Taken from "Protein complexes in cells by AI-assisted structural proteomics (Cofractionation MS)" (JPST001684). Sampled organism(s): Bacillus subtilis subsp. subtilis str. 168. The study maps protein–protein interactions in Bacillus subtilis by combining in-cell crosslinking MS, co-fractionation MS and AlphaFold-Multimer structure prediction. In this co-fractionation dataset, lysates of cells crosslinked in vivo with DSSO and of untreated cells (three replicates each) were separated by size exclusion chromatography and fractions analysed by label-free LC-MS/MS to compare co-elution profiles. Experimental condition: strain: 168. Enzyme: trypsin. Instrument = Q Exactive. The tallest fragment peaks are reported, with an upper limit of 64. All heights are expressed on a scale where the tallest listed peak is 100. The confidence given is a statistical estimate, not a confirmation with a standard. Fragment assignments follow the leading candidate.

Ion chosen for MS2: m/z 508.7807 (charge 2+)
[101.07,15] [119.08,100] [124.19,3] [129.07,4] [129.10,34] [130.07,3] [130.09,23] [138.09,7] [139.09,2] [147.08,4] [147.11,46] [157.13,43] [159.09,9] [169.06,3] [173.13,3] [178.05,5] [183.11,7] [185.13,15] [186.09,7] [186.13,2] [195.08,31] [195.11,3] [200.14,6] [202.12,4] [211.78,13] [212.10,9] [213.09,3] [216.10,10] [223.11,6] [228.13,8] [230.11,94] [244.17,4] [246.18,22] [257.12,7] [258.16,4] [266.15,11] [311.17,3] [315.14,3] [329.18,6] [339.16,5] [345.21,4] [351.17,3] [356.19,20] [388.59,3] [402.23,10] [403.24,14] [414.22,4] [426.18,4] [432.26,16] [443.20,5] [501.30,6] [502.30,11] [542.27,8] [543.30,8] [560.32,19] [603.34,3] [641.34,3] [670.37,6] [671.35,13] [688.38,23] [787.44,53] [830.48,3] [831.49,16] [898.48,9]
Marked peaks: 147.11 [y(1)+]; 246.18 [y(2)+]; 432.26 [y(3)+]; 560.32 [y(4)+]; 688.38 [y(5)+]; 787.44 [y(6)+]; 230.11 [b(2)+]; 329.18 [b(3)+]; 129.10 [y(1)-H2O+]; 130.09 [y(1)-NH3+]; 543.30 [y(4)-NH3+]; 671.35 [y(5)-NH3+]; 898.48 [y(7)-NH3+]; 212.10 [b(2)-H2O+]; 213.09 [b(2)-NH3+]; 311.17 [b(3)-H2O+]; 202.12 [a(2)+]; 200.14 [QV-CO internal]; 228.13 [QV internal]; 257.12 [QQ internal]; 315.14 [QW internal]; 356.19 [QVQ internal]; 414.22 [QWV internal]; 443.20 [QQW internal]; 542.27 [VQQW internal]; 101.07 [Q immonium]; 159.09 [W immonium]
First choice: TQVQQWVK (prob. 99%)
PTMs: none
Formula: C46H73N13O13
Calculated mass: 1015.5451 Da
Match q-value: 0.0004
Protein: Uncharacterized RNA pseudouridine synthase YlyB (ylyB, Q45480)
Organism: Bacillus subtilis
Order not shown by the fragments: T1-Q2